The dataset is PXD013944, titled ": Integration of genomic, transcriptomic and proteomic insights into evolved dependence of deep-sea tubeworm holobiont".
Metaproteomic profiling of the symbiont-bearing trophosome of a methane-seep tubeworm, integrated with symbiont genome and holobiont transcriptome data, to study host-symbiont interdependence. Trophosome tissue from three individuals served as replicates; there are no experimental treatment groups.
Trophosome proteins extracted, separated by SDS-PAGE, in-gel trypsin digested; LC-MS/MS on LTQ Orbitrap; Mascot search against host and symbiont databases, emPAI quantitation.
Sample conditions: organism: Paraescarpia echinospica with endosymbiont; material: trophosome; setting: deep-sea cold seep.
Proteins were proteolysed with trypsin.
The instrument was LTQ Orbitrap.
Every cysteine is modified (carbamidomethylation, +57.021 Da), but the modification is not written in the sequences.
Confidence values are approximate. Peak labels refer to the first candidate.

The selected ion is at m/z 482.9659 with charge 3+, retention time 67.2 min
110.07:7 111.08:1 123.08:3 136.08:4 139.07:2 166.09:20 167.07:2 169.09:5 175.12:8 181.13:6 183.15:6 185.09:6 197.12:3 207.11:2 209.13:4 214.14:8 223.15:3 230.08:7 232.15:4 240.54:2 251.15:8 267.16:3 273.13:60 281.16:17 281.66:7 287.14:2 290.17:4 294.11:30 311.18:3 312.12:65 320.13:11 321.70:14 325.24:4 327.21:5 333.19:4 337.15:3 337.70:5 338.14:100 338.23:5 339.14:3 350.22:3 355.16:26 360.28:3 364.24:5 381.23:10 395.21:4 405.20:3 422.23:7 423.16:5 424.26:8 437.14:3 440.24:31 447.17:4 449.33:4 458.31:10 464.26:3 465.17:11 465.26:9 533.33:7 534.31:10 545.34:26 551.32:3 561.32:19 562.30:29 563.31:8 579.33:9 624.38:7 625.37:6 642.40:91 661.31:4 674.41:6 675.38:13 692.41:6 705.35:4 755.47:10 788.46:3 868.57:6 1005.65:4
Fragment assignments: 175.12: y1; 458.31: y4; 545.34: y5; 642.40: y6; 321.70: y6^2; 755.47: y7; 868.57: y8; 579.33: b5; 290.17: b5^2; 692.41: b6; 624.38: y6-18; 625.37: y6-17; 311.18: b3-18; 424.26: b4-18; 561.32: b5-18; 562.30: b5-17; 281.16: b5-18^2; 674.41: b6-18; 675.38: b6-17; 337.70: b6-18^2; 788.46: b7-17; 350.22: int. VLH; 364.24: int. LHL; 110.07: H immonium
Leading candidate: QTVLHLIPSGILR (prob. 0.99)
Modifications: none
Molecular formula: C66H115N19O17
Monoisotopic mass: 1445.8718 Da
Explained intensity: 36%
Bond coverage: 6 of 12